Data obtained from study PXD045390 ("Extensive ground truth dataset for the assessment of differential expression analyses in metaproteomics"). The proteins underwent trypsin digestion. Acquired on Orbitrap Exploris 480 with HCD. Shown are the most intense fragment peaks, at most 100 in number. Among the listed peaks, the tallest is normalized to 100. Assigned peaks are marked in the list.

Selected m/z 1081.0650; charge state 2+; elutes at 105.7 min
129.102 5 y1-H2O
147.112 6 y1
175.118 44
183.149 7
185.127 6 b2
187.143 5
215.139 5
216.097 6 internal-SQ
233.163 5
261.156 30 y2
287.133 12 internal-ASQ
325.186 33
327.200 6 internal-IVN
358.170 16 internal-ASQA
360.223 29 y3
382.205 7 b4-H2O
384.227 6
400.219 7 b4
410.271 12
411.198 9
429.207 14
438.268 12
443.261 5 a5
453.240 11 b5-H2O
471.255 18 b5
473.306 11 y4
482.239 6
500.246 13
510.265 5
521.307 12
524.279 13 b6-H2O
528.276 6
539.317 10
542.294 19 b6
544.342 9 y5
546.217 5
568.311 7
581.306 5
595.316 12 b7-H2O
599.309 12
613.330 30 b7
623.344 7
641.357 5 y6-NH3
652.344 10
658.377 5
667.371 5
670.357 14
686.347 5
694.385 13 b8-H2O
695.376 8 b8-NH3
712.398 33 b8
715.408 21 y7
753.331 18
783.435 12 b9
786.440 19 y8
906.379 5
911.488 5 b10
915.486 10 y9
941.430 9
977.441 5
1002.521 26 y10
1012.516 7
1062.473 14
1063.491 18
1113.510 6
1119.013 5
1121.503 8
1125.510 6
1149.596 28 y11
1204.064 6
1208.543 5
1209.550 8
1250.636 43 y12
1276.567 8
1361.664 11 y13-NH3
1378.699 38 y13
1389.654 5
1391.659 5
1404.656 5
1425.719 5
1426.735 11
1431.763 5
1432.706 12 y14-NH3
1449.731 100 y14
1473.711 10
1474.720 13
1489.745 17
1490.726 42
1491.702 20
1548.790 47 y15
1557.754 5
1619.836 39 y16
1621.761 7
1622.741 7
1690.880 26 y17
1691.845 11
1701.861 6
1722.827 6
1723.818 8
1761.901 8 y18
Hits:
  LASQAAAVAQTFSEAGNAIVNK | 99%
Modifications: none
Chemical formula: C93H153N27O32
Calculated monoisotopic mass: 2160.1175 Da
Precursor mass error: -0.9 ppm
Share of listed intensity explained: 56%
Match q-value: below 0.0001
Measured neutral mass: 2160.115 Da
Further peaks fit a co-eluting peptide: PINITMPALSPTM[Oxidation]EEGNLSK (2+), giving b3 325.186, b4 438.268, b5 539.317, b6 670.357, y11 1208.543